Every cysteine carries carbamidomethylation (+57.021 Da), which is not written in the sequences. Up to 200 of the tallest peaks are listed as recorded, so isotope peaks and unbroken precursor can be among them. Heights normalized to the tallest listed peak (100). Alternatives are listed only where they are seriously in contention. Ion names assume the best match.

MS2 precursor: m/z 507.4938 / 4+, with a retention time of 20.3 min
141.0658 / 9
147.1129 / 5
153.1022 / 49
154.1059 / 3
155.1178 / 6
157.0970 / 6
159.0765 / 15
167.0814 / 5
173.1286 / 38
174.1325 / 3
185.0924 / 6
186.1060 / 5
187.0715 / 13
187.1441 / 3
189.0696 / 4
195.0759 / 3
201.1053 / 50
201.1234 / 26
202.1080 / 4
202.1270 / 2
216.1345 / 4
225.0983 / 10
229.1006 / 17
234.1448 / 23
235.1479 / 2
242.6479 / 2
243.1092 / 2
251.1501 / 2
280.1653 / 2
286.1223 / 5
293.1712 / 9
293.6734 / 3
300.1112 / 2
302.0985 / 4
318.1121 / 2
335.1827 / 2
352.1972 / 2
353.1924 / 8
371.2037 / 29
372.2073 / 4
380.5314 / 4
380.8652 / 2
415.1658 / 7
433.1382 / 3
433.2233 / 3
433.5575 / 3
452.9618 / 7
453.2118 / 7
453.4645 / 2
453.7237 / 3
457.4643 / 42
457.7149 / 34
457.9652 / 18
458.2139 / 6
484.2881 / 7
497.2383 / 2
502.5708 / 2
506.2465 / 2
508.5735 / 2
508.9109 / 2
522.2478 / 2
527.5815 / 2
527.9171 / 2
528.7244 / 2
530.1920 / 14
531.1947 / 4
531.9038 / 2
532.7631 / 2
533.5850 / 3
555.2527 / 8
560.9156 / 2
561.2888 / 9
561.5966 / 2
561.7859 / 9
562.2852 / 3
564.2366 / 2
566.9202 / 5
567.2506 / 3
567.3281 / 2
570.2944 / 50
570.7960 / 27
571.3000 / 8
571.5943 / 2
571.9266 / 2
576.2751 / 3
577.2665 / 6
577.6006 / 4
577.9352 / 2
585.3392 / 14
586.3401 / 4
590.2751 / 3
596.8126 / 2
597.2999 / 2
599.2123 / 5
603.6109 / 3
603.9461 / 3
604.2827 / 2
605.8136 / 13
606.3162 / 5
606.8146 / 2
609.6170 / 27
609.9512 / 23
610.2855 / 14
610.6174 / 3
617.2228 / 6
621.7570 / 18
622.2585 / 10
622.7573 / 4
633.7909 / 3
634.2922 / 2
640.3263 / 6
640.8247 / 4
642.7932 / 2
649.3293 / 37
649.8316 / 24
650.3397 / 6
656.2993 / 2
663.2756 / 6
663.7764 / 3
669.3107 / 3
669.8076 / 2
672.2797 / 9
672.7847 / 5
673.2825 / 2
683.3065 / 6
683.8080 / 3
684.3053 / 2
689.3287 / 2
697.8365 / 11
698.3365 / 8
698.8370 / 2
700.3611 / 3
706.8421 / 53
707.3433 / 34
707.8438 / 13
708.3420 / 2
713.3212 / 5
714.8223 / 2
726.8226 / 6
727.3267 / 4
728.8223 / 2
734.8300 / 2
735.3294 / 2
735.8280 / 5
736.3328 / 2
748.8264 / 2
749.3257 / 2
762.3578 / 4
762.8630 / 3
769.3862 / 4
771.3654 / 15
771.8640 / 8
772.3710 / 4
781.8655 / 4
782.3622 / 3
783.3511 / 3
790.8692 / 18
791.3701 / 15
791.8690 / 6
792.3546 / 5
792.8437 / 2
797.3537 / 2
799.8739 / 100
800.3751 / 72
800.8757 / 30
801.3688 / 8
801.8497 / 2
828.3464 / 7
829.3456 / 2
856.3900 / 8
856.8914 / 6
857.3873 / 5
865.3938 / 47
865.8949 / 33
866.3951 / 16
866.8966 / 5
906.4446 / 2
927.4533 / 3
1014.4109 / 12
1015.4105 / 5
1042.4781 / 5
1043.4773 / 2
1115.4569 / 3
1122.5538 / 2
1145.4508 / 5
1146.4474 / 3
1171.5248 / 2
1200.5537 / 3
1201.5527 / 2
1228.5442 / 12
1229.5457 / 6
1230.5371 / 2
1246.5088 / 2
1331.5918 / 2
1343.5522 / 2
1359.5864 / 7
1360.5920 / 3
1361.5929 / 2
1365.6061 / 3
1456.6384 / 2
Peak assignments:
799.8739  y15++
800.3751  y15++ isotope
706.8421  y13++
201.1053  internal PM-CO
570.2944  y10++
865.3938  y16++
457.4643  y17++++
173.1286  a2+
649.3293  y12++
457.7149  y17++++ isotope
707.3433  y13++ isotope
865.8949  y16++ isotope
800.8757  y15++ 2nd isotope
371.2037  y3+
570.7960  y10++ isotope
609.6170  y17+++
201.1234  b2+
649.8316  y12++ isotope
609.9512  y17+++ isotope
234.1448  y2+
457.9652  y17++++ 2nd isotope
790.8692  y15-H2O++
229.1006  internal PM
866.3951  y16++ 2nd isotope
159.0765  internal SA
791.3701  y15-H2O++ isotope
771.3654  y14++
530.1920  internal PMGED
585.3392  y5+
610.2855  y17+++ 2nd isotope
707.8438  y13++ 2nd isotope
605.8136  y11++
187.0715  internal GE
697.8365  y13-H2O++
225.0983  internal HS
141.0658  internal SA-H2O
293.1712  y5++
561.7859  y10-NH3++
561.2888  y10-H2O++
555.2527  internal PRDAD
856.3900  y16-H2O++
771.8640  y14++ isotope
571.3000  y10++ 2nd isotope
698.3365  y13-H2O++ isotope
353.1924  y3-H2O+
484.2881  y4+
415.1658  internal PMGE
856.8914  y16-H2O++ isotope
157.0970  internal SP-CO
791.8690  y15-H2O++ 2nd isotope
577.2665  y16+++
640.3263  y12-H2O++
185.0924  internal SP
458.2139  y17++++ 3rd isotope
617.2228  internal PMGEDS
286.1223  internal PMG
866.8966  y16++ 3rd isotope
606.3162  y11++ isotope
857.3873  y16-H2O++ 2nd isotope
186.1060  y3++
147.1129  y1+
167.0814  internal SP-H2O
216.1345  y2-H2O+
586.3401  y5+ isotope
762.3578  y14-H2O++
372.2073  y3+ isotope
577.6006  y16+++ isotope
189.0696  internal MG
302.0985  internal GED
202.1080  internal PM-CO isotope
531.1947  internal PMGED isotope
380.5314  y10+++
640.8247  y12-H2O++ isotope
772.3710  y14++ 2nd isotope
433.2233  y12+++
533.5850  y15+++
762.8630  y14-H2O++ isotope
562.2852  y10-NH3++ isotope
433.5575  y12+++ isotope
610.6174  y17+++ 3rd isotope
174.1325  a2+ isotope
433.1382  internal MGED
293.6734  y5++ isotope
700.3611  y6+
577.9352  y16+++ 2nd isotope
380.8652  y10+++ isotope
708.3420  y13++ 3rd isotope
698.8370  y13-H2O++ 2nd isotope
235.1479  y2+ isotope
251.1501  internal LH
596.8126  y11-H2O++
318.1121  internal MGE
202.1270  b2+ isotope
280.1653  b3-H2O+
242.6479  y4++
567.3281  y5-H2O+
1122.5538  y10-NH3+
352.1972  internal TLH
656.2993  internal PRDADT
597.2999  y11-NH3++
606.8146  y11++ 2nd isotope
Call: LSPMGEDSAPRDADTLHSK
Confidence: 0.99
Formula: C83H135N25O32S
Share of listed intensity explained: 76%
Bonds covered: 14 of 18
From protein: Butyrophilin subfamily 1 member A1 (BTN1A1, Q13410)
Residues: 497-515
Neutral mass: 2025.946 Da

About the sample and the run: The biological material was derived from Homo sapiens. Experimental condition: material: breast milk. The technique used to fragment the peptides was HCD.